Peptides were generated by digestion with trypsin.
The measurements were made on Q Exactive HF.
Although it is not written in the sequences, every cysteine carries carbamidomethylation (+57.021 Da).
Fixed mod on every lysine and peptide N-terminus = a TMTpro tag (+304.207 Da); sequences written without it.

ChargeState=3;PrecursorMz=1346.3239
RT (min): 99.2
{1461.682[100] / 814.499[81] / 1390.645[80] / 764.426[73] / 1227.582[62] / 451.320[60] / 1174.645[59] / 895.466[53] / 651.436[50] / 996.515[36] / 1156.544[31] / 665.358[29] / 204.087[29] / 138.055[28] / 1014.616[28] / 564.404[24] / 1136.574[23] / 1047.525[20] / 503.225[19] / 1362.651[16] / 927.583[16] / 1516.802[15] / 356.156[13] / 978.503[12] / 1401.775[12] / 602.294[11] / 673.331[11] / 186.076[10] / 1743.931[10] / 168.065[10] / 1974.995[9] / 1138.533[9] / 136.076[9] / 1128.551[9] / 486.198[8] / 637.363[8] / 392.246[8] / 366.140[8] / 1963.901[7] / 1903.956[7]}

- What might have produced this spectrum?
  SSWVMTCAYAPSGNFVACGGLDNICSIYSLK
Posterior probability: 0.99

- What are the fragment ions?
  136.076 (Imm-Y) | 356.156 (internal PSGN) | 392.246 (b1+) | 451.320 (y1+) | 503.225 (internal PSGNF) | 564.404 (y2+) | 602.294 (internal PSGNFV) | 637.363 (a3+) | 651.436 (y3+) | 665.358 (b3+) | 764.426 (b4+) | 814.499 (y4+) | 895.466 (b5+) | 927.583 (y5+) | 978.503 (b6-H2O+) | 996.515 (b6+) | 1014.616 (y6+) | 1128.551 (a7+) | 1138.533 (b7-H2O+) | 1156.544 (b7+) | 1174.645 (y7+) | 1227.582 (b8+) | 1362.651 (a9+) | 1390.645 (b9+) | 1401.775 (y9+) | 1461.682 (b10+) | 1516.802 (y10+) | 1743.931 (y13+) | 1903.956 (y14+) | 1963.901 (b15+) | 1974.995 (y15+)

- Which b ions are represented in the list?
  b1, b3, b4, b5, b6, b7, b8, b9, b10 and b15.

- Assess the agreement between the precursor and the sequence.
  From the calculated m/z, 1346.3236, an error of +0.3 ppm follows.

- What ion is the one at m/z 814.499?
  Ion: y4+. m/z: 814.499. Corresponds to the last 4 residues (YSLK), charge 1+.